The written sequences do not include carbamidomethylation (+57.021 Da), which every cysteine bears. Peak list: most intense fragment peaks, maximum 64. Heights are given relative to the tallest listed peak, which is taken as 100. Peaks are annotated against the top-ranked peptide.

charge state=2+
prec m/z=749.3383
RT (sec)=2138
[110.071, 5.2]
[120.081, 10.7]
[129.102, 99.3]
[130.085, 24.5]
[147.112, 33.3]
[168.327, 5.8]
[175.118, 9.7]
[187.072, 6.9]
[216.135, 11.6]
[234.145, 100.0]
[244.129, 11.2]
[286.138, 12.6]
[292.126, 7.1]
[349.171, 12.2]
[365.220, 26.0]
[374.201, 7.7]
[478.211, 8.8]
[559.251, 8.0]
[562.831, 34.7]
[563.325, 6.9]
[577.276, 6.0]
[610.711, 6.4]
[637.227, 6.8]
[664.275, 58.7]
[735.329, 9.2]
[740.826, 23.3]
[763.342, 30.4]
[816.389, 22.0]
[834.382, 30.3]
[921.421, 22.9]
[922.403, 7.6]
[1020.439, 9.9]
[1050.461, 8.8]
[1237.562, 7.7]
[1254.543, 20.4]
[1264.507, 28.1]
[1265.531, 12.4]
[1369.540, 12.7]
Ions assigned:
m/z 147.112: y1+ +K
m/z 234.145: y2+ +S
m/z 349.171: y3+ +D
m/z 478.211: y4+ +E
m/z 664.275: y6+ +GE
m/z 763.342: y7+ +V
m/z 834.382: y8+ +A
m/z 921.421: y9+ +S
m/z 1050.461: y10+ +E
m/z 1254.543: y12+ +GF
m/z 244.129: b2+ +KD
m/z 735.329: b7+
m/z 129.102: y1-H2O+
m/z 130.085: y1-NH3+
m/z 559.251: b5-H2O+
m/z 816.389: b8-H2O+
m/z 216.135: a2+
m/z 740.826: p-NH3++
m/z 187.072: internal GE
m/z 286.138: internal VGE
m/z 120.081: imm. F
Interpretation: KDGFESAVGEEDSK, probability 99%
PTMs: none; Formula: C62H96N16O27; Precursor error: -0.7 ppm; Protein match: RNA-binding protein SRO9 (SRO9, P25567); Species: Saccharomyces cerevisiae; Neutral mass: 1496.662 Da

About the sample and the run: Sample species: Saccharomyces cerevisiae. Recorded for this sample: strain: S288c (ATCC 204508); material: tryptic digest of whole cells with spiked-in protein digests; spike-in mixture: sample 1. Protein digestion was performed with trypsin. The peptide ions were fragmented by HCD; the mass spectrometer was Q Exactive.